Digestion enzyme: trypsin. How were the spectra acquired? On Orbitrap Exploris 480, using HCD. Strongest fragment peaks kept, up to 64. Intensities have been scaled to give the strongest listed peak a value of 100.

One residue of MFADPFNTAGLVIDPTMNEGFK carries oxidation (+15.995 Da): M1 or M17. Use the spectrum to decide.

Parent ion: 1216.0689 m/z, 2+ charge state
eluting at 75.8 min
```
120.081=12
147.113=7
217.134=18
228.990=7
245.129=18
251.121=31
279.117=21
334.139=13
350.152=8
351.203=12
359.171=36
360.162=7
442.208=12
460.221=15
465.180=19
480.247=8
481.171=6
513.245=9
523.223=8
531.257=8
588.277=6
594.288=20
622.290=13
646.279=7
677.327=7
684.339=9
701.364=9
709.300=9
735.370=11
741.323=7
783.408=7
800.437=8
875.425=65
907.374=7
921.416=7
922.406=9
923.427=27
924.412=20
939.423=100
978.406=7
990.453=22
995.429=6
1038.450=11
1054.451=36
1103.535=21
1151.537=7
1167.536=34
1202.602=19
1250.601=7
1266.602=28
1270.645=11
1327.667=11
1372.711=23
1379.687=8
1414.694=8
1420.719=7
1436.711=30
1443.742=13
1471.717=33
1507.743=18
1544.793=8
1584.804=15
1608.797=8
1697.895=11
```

The modification is located at M17, i.e. MFADPFNTAGLVIDPTM(+15.99)NEGFK. A modification at M17 accounts for y8 at 939.423, y9 at 1054.451 and y10 at 1167.536, whereas one at M1 does not.

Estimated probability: 99%
Interpreted peaks: 120.081 is imm(F) | 147.113 is y1 | 217.134 is internal PF-CO | 245.129 is internal PF | 251.121 is a2 | 279.117 is b2 | 334.139 is internal FAD | 350.152 is b3 | 351.203 is y3 | 359.171 is internal PFN | 460.221 is internal PFNT | 465.180 is b4 | 480.247 is y4 | 531.257 is internal PFNTA | 588.277 is internal PFNTAG | 594.288 is y5 | 677.327 is y6-CH4SO | 709.300 is b6 | 741.323 is y6 | 875.425 is y8-CH4SO | 907.374 is b8-NH3 | 921.416 is y8-H2O | 939.423 is y8 | 978.406 is b9-NH3 | 990.453 is y9-CH4SO | 995.429 is b9 | 1054.451 is y9 | 1103.535 is y10-CH4SO | 1167.536 is y10 | 1202.602 is y11-CH4SO | 1266.602 is y11 | 1372.711 is y13-CH4SO | 1379.687 is y12 | 1436.711 is y13 | 1443.742 is y14-CH4SO | 1507.743 is y14 | 1544.793 is y15-CH4SO | 1608.797 is y15